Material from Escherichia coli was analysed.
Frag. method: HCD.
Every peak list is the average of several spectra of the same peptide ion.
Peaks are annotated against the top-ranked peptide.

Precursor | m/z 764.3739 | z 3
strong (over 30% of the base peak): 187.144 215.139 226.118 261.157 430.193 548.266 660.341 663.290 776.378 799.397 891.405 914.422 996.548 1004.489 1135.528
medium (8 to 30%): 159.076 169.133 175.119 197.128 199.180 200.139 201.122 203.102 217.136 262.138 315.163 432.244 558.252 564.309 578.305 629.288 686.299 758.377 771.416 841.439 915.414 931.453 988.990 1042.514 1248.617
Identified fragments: 159.076 -> a2, 200.139 -> AK internal, 261.157 -> y2, 315.163 -> b3, 430.193 -> b4, 548.266 -> y5, 663.290 -> y6, 758.377 -> b14²⁺, 776.378 -> y7, 891.405 -> y8, 915.414 -> b9, 931.453 -> y17²⁺, 988.990 -> y18²⁺, 1004.489 -> y9, 1135.528 -> y10, 1248.617 -> y11
Matches: {"DAKDQ[+0.9840]AGIDKIMIDLDGTENK": "high, 99%"}
Modified residues: deamidation on Q5 | Formula: C95H159N25O38S | Monoisotopic mass: 2290.0999 Da | Bond coverage: 11 of 20 | Order not fixed by the main ion series: D1-K3, Q5-D9, G17-E19, N20-K21